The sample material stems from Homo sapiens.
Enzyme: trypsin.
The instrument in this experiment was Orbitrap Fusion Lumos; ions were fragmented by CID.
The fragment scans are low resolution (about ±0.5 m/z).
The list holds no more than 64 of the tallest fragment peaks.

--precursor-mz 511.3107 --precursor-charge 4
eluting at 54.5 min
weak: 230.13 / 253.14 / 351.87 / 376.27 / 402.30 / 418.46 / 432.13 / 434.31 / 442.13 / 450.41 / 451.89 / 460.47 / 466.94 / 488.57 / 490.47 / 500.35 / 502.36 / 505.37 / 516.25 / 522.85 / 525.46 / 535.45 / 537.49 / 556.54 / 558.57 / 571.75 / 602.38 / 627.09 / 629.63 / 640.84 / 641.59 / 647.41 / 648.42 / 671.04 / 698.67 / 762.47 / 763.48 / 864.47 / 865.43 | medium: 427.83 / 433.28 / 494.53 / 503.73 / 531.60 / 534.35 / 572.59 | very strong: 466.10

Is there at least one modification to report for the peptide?
Yes. The peptide carries the following: a TMT 6/10/11-plex tag on the N-terminus, a TMT 6/10/11-plex tag on K1 and a TMT 6/10/11-plex tag on K12.

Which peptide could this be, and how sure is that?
{"[+229.1629]-K[+229.1629]DTVQIHDITGK[+229.1629]": 0.99}

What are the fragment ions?
466.10 = b8+++, 534.35 = y3, 572.59 = b6++, 503.73 = b9+++, 433.28 = y2, 427.83 = b7+++, 647.41 = y4, 762.47 = y5, 535.45 = y3 isotope, 698.67 = b8++, 351.87 = b2++, 450.41 = y6++, 451.89 = b4++, 648.42 = y4 isotope, 434.31 = y2 isotope, 640.84 = b7++, 671.04 = y10++, 376.27 = y1, 763.48 = y5 isotope

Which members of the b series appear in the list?
b2, b4, b6, b7, b8 and b9.

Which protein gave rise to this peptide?
Fibrinogen gamma chain (FGG, P02679), residues 166 to 177.

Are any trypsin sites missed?
The enzyme failed to cut after K1, giving a count of 1.

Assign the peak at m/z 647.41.
m/z: 647.41 | Ion: y4 | Description: the last 4 residues (ITGK), charge 1+